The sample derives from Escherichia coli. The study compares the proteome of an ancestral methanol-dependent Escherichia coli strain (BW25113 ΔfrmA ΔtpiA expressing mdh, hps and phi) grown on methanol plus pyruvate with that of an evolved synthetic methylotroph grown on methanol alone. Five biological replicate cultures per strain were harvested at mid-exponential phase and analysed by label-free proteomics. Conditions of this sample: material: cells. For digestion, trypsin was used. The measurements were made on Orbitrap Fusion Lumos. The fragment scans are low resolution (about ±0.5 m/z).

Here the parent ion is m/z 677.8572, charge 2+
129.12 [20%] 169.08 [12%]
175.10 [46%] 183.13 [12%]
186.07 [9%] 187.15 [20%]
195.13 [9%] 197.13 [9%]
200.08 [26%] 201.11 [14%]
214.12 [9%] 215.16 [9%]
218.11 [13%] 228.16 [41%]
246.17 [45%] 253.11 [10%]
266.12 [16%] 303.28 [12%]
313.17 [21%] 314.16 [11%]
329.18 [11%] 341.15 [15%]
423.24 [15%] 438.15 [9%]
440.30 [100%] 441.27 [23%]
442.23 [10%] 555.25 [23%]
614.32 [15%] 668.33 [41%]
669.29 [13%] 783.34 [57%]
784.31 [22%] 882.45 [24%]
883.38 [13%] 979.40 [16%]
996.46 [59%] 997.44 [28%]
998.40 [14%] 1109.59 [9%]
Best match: SGTINVDIDHKR, confident, 99%
Formula: C56H95N19O20 | Precursor mass error: -0.2 ppm | Share of listed intensity explained: 64% | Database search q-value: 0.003 | Protein match: Protein YgiW (ygiW, P0ADU6) | Protein positions: 82-93 | Cleavage: one end was not made by the enzyme | Stretches of unproven order: S1-T3, I8-D9
Interpreted peaks: 175.10 -> y1, 218.11 -> a3, 228.16 -> b3-H2O, 246.17 -> b3, 303.28 -> y2, 341.15 -> b4-H2O, 423.24 -> y3-NH3, 440.30 -> y3, 441.27 -> y3 isotope, 668.33 -> y5, 783.34 -> y6, 784.31 -> y6 isotope, 882.45 -> y7, 883.38 -> y7 isotope, 996.46 -> y8, 997.44 -> y8 isotope, 1109.59 -> y9